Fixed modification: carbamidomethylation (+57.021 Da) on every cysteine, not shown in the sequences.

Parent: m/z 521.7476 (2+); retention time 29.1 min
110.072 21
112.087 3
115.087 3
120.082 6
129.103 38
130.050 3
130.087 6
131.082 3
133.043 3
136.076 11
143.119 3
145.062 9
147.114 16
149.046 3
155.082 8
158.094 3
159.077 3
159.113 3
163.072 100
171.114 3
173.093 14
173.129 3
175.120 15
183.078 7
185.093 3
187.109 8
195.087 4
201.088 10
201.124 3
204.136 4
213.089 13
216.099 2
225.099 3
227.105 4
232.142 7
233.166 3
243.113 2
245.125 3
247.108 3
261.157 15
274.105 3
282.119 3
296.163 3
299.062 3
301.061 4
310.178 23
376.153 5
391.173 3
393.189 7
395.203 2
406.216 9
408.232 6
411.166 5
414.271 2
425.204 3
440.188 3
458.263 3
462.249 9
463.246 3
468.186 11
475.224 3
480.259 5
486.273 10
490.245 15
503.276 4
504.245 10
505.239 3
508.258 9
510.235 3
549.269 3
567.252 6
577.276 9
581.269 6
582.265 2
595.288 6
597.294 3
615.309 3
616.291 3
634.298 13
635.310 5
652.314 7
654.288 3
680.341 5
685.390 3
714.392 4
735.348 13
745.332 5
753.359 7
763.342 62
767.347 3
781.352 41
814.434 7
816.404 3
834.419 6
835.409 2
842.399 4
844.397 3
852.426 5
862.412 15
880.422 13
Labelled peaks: 163.072 (y2), 842.399 (y9), 201.088 (b2), 508.258 (b5), 595.288 (b6), 652.314 (b7), 781.352 (b8), 880.422 (b9), 145.062 (y2-H2O), 654.288 (y7-H2O), 183.078 (b2-H2O), 296.163 (b3-H2O), 490.245 (b5-H2O), 577.276 (b6-H2O), 634.298 (b7-H2O), 763.342 (b8-H2O), 862.412 (b9-H2O), 475.224 (b10-H2O++), 173.093 (a2), 480.259 (a5), 753.359 (a8), 852.426 (a9), 143.119 (internal LG-CO), 159.113 (internal VS-CO), 171.114 (internal LG), 187.109 (internal VS), 195.087 (internal GH), 225.099 (internal HS), 274.105 (internal SGE), 282.119 (internal GHS), 411.166 (internal HSGE), 110.072 (imm H)
First choice: EALGHSGEVSG, very strong, 99%
Modifications: none
Chemical formula: C42H67N13O18
Bonds covered: 6 of 10
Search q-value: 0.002
Observed mass: 1041.481 Da
Order not shown by the fragments: E1-A2, L3-H5, S10-G11

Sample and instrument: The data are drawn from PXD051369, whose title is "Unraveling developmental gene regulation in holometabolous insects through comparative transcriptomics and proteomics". Sample species: Bombyx mori. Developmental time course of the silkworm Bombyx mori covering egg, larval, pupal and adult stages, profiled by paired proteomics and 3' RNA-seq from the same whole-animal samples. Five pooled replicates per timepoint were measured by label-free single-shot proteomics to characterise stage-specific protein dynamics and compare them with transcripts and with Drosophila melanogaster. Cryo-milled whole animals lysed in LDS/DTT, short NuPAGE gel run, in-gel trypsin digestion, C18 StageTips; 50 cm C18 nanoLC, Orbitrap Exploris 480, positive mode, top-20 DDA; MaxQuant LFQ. Conditions of this sample: material: whole animal; time: egg, freshly laid (white); stage: egg. Peptides were produced with trypsin as the protease. Acquisition: HCD on Orbitrap Exploris 480.